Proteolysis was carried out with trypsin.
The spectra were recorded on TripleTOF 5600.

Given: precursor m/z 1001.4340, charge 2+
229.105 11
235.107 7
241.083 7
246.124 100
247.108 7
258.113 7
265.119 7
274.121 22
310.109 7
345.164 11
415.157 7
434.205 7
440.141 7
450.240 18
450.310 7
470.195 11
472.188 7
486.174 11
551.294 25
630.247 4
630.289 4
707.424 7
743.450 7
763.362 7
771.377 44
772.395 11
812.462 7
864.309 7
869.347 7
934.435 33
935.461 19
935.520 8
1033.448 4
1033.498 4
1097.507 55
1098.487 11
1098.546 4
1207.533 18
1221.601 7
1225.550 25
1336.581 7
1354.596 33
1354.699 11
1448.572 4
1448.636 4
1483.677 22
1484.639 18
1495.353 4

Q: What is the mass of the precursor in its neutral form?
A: Multiplying (m/z − 1.00728) by 2 gives a neutral mass of 2000.853 Da.

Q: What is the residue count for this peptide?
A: 17 amino acid residues.

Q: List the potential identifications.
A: C(+57.02)IASSEEQYYGYTGAFR
P(correct): 99%

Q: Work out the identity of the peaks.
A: a2 246.124 | int YT-18 247.108 | int YT 265.119 | b2 274.121 | b3 345.164 | y4 450.240 | y5 551.294 | b6-18 630.247 | y7 771.377 | y8 934.435 | y9 1097.507 | y10-18 1207.533 | y10 1225.550 | y11-18 1336.581 | y11 1354.596 | y12 1483.677